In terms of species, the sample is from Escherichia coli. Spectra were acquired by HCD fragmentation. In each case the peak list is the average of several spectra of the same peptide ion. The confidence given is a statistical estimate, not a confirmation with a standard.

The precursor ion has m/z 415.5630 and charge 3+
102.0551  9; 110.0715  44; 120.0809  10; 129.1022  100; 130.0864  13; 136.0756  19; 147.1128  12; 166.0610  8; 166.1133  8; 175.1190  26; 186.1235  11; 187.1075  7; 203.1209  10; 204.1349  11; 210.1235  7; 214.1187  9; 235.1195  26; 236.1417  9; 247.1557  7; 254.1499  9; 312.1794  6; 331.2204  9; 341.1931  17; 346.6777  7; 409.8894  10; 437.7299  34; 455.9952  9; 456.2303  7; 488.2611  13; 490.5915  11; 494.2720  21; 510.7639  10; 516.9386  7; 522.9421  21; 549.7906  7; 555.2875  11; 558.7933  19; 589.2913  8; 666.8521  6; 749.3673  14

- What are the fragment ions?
  y(1) +R = 175.1190, y(2) +R = 331.2204, y(2)^2 = 166.1133, y(7)^2 = 437.7299, y(8)^2 +L = 494.2720, y(9)^2 +E = 558.7933, y(9)-H2O^2 = 549.7906, precursor-NH3^3 = 409.8894, immonium E = 102.0551, immonium Y = 136.0756

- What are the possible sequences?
  KELPYAPDRR (99%)

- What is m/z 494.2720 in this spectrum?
  m/z 494.2720 is labelled y(8)^2, which refers to the last 8 residues (LPYAPDRR), charge 2+.